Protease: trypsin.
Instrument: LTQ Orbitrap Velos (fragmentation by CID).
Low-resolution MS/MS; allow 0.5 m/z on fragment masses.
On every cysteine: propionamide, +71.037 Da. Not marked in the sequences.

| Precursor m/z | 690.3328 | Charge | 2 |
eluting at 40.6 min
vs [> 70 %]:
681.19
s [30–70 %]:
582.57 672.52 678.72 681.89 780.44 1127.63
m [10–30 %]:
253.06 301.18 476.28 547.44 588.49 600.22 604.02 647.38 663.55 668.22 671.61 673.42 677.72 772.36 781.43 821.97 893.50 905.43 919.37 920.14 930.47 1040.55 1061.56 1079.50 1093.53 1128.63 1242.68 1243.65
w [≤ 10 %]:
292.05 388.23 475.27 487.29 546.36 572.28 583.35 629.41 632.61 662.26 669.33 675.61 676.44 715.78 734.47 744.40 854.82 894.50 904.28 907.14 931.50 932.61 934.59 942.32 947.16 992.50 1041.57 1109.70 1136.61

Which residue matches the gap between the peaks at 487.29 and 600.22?
Spacing 112.93 -> leucine or isoleucine (L/I), residue mass 113.08.

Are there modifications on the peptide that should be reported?
No, nothing to report.

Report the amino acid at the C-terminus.
K, lysine.

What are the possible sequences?
1. HDSFISFASSPGK (prob. 99%)

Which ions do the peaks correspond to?
253.06 [b2] | 301.18 [y3] | 388.23 [y4] | 475.27 [y5] | 487.29 [b4] | 546.36 [y6] | 572.28 [a5] | 600.22 [b5] | 681.19 [p-18(2+)] | 780.44 [y8] | 781.43 [y8 isotope] | 893.50 [y9] | 894.50 [y9 isotope] | 905.43 [b8] | 992.50 [b9] | 1040.55 [y10] | 1041.57 [y10 isotope] | 1061.56 [b10-18] | 1079.50 [b10] | 1109.70 [y11-18] | 1127.63 [y11] | 1128.63 [y11 isotope] | 1242.68 [y12] | 1243.65 [y12 isotope]

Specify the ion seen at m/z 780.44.
m/z 780.44, ion y8, the last 8 residues (SFASSPGK), charge 1+.

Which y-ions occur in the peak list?
y3, y4, y5, y6, y8, y9, y10, y11 and y12.